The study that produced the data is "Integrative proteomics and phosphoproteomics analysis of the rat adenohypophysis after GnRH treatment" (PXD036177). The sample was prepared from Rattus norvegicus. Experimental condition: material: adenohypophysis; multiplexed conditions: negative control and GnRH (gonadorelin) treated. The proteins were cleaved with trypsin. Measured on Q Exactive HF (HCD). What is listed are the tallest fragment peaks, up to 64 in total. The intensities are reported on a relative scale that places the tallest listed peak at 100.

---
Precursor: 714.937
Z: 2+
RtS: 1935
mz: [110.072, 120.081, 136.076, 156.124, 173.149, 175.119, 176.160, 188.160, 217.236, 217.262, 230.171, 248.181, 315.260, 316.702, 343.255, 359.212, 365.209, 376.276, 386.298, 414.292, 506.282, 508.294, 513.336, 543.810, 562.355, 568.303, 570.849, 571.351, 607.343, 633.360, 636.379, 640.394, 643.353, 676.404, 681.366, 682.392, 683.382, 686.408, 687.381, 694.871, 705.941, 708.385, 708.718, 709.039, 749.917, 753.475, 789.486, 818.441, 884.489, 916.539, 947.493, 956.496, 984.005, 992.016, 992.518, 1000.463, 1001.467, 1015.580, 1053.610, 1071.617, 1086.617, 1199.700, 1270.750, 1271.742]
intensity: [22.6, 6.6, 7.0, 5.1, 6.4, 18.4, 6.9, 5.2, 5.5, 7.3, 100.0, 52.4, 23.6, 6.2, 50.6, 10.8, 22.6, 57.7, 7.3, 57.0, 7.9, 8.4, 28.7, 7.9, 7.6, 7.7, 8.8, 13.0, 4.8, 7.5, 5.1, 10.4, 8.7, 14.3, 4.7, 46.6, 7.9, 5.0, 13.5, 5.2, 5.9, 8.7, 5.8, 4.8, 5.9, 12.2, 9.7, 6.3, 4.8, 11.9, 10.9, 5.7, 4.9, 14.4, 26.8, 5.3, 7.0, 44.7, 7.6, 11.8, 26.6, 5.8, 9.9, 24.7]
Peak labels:
376.276	y_1 +K[+229.1629]
513.336	y_2 +H
676.404	y_3 +Y
789.486	y_4 +L
1015.580	y_6 +PE
508.294	y_6(2+)
1086.617	y_7 +A
543.810	y_7(2+)
343.255	b_1 +[+229.1629]-I
414.292	b_2 +A
640.394	b_4 +PE
753.475	b_5 +L
916.539	b_6 +Y
315.260	a_1
386.298	a_2
110.072	imm(H)
136.076	imm(Y)
230.171	intact tag
Match: [+229.1629]-IAPELYHK[+229.1629] (almost certain, 99%)
Modified residues: a TMT 6/10/11-plex tag on the N-terminus and a TMT 6/10/11-plex tag on K8
Formula: C62[13C]8H111N13[15N]2O16
Calculated monoisotopic mass: 1427.8542 Da
Explained intensity: 51%
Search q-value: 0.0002
Order not shown by the fragments: P3-E4